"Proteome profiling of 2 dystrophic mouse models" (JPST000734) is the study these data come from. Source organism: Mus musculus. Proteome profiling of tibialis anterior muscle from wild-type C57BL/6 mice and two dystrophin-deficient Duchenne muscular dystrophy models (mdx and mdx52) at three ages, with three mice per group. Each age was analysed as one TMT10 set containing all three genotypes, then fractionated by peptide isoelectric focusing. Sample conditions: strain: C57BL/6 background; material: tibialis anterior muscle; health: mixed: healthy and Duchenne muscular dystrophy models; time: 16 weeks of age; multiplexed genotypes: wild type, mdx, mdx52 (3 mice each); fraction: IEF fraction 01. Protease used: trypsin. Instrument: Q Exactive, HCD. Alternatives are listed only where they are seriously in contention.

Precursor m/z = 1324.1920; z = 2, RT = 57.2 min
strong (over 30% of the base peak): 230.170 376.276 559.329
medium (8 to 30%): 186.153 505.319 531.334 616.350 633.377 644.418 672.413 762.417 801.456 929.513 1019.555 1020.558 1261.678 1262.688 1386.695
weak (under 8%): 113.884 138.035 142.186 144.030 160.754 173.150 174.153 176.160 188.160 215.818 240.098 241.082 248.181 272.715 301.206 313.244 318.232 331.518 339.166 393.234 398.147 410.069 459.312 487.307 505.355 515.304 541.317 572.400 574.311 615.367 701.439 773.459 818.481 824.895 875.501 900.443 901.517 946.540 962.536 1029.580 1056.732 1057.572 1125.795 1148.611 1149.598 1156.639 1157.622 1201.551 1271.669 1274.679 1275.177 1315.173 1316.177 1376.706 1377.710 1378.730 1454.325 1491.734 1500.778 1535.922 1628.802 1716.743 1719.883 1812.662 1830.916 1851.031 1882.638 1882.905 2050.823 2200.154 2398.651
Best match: (tmt)-TK(succ)LEQQVDDLEGSLEQEK(tmt) - fairly confident
Mods: a TMT 6/10/11-plex tag on the N-terminus, succinylation on K2 and a TMT 6/10/11-plex tag on K18 | Elemental formula: C107[13C]8H189N25[15N]2O43 | Calculated monoisotopic mass: 2646.3642 Da | Matched intensity: 78% | Bonds covered: 15 of 17 | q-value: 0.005 | Observed mass: 2646.369 Da
Ion assignments:
- y1+, 376.276
- y2+, 505.319
- y3+, 633.377
- y4+, 762.417
- y5+, 875.501
- y6+, 962.536
- y7+, 1019.555
- y9+, 1261.678
- y10+, 1376.706
- y11+, 1491.734
- b2+, 559.329
- b3+, 672.413
- b4+, 801.456
- b5+, 929.513
- b6+, 1057.572
- b7+, 1156.639
- b8+, 1271.669
- b9+, 1386.695
- y2-H2O+, 487.307
- y3-H2O+, 615.367
- y3-NH3+, 616.350
- b2-H2O+, 541.317
- a2+, 531.334
- a3+, 644.418
- a4+, 773.459
- a5+, 901.517
- a6+, 1029.580
- parent-H2O++, 1315.173
- intact tag, 230.170
- y7+ iso1, 1020.558
- y9+ iso1, 1262.688